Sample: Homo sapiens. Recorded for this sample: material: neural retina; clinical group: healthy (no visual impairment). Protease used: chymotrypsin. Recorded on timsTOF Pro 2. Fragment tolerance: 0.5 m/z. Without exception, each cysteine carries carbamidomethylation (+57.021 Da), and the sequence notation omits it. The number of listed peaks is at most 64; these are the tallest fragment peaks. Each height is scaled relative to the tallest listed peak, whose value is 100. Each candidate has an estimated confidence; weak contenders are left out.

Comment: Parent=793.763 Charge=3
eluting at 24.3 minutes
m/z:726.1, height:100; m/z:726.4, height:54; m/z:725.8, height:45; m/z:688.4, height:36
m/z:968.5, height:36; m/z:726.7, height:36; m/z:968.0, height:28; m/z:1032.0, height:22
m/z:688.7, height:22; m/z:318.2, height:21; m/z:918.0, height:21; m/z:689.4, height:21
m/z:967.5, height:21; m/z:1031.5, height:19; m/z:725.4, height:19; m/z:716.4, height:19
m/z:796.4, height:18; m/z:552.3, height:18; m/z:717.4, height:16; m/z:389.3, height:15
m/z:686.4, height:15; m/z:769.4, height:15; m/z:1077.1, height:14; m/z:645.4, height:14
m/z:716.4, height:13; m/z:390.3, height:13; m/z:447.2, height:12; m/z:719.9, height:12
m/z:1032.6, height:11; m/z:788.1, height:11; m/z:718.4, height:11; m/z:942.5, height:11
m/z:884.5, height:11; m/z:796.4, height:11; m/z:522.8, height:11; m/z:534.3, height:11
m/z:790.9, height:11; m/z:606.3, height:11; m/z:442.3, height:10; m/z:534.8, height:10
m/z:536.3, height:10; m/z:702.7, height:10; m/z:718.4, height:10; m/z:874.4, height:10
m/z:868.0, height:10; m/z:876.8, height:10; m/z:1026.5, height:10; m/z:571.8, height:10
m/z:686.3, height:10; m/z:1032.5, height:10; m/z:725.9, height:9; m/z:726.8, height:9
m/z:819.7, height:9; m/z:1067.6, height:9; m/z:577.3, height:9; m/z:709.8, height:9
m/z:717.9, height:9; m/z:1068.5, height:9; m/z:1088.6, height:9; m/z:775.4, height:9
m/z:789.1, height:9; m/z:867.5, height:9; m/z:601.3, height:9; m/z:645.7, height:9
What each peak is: 318.2 = y2 | 688.4 = b21+++ | 719.9 = y13++ | 725.4 = b15++ | 726.4 = y6-H2O | 788.1 = prec-H2O+++ | 918.0 = b19++ | 967.5 = b20++ | 1031.5 = b21++ | 1067.6 = y9
Proposed sequence: GGLTGLNKAETAAKHGEAQVKIW
Match confidence: 90%
Other candidates: none close
Observed mass: 2378.267 Da